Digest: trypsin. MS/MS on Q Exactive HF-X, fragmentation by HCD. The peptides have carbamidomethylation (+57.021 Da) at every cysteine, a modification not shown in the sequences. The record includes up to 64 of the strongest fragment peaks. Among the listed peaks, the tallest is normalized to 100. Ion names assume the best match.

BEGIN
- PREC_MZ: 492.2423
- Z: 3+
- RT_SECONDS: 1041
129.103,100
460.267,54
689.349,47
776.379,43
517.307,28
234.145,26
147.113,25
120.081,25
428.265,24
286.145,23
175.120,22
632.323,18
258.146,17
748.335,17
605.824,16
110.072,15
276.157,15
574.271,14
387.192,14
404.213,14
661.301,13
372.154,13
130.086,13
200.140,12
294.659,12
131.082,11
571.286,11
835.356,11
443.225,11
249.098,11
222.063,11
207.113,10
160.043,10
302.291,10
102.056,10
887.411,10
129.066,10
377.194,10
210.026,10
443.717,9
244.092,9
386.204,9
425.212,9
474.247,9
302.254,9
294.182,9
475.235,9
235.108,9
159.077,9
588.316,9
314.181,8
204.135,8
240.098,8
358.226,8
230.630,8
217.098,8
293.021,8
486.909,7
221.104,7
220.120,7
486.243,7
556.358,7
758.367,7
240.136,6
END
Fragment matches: {"129.103": "y(1)-18", "689.349": "y(6)", "776.379": "y(7)", "517.307": "y(4)", "147.113": "y(1)", "286.145": "b(5)^2", "632.323": "y(5)", "258.146": "y(2)-18", "276.157": "y(2)", "387.192": "y(3)-17", "404.213": "y(3)", "372.154": "internal NEQ", "130.086": "y(1)-17", "200.140": "b(2)", "571.286": "b(5)", "443.225": "b(4)", "102.056": "imm. E", "887.411": "y(8)-17", "443.717": "y(8)-18^2", "386.204": "y(3)-18", "425.212": "b(4)-18", "314.181": "b(3)", "486.243": "prec-18^3", "758.367": "y(7)-18"}
Proposed peptides:
#1 AKNEQQSGDLQEK (very strong)
PTMs: none
Theoretical neutral mass: 1473.7059 Da
Precursor mass error: -0.6 ppm
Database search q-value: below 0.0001
Precursor neutral mass: 1473.705 Da
Residues the ladder does not order: A1-K2